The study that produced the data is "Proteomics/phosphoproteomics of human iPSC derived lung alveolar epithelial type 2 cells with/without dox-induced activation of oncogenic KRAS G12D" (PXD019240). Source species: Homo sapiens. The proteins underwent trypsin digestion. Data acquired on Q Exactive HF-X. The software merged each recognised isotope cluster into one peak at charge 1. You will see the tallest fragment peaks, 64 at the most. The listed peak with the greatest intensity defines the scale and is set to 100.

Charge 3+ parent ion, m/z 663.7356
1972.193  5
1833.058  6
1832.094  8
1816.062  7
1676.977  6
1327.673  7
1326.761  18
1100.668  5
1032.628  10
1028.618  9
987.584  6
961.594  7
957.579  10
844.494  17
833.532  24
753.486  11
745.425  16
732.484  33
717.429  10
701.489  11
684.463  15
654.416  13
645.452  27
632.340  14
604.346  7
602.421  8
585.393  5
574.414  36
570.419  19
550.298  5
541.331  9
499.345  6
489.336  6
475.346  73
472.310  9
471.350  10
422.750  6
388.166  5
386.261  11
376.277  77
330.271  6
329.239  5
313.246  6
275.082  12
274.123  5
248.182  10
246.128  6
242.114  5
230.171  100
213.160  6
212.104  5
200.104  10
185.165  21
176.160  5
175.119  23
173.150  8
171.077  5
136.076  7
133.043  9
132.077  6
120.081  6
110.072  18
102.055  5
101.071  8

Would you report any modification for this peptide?
Yes, the peptide has a TMT 6/10/11-plex tag on K3, carbamidomethylation on C5 and a TMT 6/10/11-plex tag on K14.

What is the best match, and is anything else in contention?
VIK[TMT6plex]NC[Carbamidomethyl]IAQTSAVVK[TMT6plex]
P(correct): 99%

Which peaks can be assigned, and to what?
230.171 [cleaved tag]; 376.277 [y1]; 475.346 [y2]; 574.414 [y3]; 732.484 [y5]; 645.452 [y4]; 833.532 [y6]; 185.165 [a2]; 570.419 [b3]; 844.494 [b5]; 745.425 [internal-IK[TMT6plex]NC[Carbamidomethyl]]; 684.463 [b4]; 632.340 [internal-K[TMT6plex]NC[Carbamidomethyl]]; 275.082 [internal-NC[Carbamidomethyl]]; 1032.628 [y8]; 957.579 [b6]; 471.350 [internal-IK[TMT6plex]]; 200.104 [internal-AQ]; 1028.618 [b7]; 133.043 [imm. C(cam)]; 472.310 [internal-K[TMT6plex]N]; 101.071 [imm. Q]; 961.594 [y7]; 213.160 [b2]; 246.128 [internal-C[Carbamidomethyl]I-CO]; 422.750 [b5^2]; 274.123 [internal-C[Carbamidomethyl]I]; 388.166 [internal-NC[Carbamidomethyl]I]; 585.393 [internal-IK[TMT6plex]N]

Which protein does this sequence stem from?
Protein MIX23 (MIX23, Q4VC31), residues 70 to 83.

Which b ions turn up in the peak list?
b2, b3, b4, b5, b6 and b7.